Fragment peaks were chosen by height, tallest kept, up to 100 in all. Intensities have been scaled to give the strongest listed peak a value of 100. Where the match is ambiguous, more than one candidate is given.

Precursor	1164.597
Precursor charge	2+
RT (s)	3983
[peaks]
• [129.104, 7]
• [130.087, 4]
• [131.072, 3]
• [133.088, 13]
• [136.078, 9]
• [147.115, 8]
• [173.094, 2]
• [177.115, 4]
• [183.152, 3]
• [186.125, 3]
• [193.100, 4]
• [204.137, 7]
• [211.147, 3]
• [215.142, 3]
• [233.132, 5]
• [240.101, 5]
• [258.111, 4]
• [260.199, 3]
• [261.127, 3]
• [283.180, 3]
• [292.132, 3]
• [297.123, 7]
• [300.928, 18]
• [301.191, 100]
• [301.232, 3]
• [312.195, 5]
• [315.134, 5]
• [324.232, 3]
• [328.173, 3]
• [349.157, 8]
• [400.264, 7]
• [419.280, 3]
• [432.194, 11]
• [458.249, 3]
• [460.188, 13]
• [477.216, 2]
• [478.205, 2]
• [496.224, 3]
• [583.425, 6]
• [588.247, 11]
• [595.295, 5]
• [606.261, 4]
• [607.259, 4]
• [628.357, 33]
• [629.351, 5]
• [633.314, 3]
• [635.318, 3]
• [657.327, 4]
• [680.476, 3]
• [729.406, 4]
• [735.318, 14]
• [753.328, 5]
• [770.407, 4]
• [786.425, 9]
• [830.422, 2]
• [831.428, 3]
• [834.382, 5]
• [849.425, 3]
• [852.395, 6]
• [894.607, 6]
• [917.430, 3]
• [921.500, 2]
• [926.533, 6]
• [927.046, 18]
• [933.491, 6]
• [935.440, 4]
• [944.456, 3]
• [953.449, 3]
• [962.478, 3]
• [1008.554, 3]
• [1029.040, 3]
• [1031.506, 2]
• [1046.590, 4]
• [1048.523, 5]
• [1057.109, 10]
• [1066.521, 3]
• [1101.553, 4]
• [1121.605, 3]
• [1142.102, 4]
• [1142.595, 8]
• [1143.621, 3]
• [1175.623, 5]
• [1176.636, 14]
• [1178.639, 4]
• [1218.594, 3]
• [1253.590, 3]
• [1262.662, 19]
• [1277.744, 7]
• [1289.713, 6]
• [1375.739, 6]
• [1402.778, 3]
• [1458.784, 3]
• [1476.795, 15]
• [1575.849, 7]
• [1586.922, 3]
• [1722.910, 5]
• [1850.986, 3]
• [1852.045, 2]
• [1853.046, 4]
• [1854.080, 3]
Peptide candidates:
1) EQGYQFVTISELFGTPMVPGK, 0.99
Mods: none
Cleavages seen: 18 of 20
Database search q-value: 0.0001
Protein match: NodB homology domain-containing protein (CKN69_08305, A0A5F0MEI6)
Organism: Carnobacterium divergens
Residues the ladder does not order: E1-Q2, P16-M17
Explained peaks:
y1-H2O: 129.104
y1-NH3: 130.087
Y immonium: 136.078
y1: 147.115
y2-H2O: 186.125
y2: 204.137
internal TI: 215.142
b2-H2O: 240.101
b2: 258.111
y3-H2O: 283.180
internal YQ: 292.132
b3-H2O: 297.123
y3: 301.191
b3: 315.134
internal PMV: 328.173
internal QGY: 349.157
y4: 400.264
b4-H2O: 460.188
internal QGYQ: 477.216
b4: 478.205
internal GYQF: 496.224
b5-H2O: 588.247
b5: 606.261
y6: 628.357
y7: 729.406
b6-H2O: 735.318
b6: 753.328
y8: 786.425
b7-H2O: 834.382
b7: 852.395
y9: 933.491
b8-H2O: 935.440
b8: 953.449
y10: 1046.590
b9-H2O: 1048.523
b9: 1066.521
y11: 1175.623
y12: 1262.662
y13: 1375.739
y14-H2O: 1458.784
y14: 1476.795
y15: 1575.849
y16: 1722.910
y17: 1850.986

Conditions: The protein sample was treated with trypsin for digestion. Which instrument and fragmentation? Q Exactive HF-X and HCD.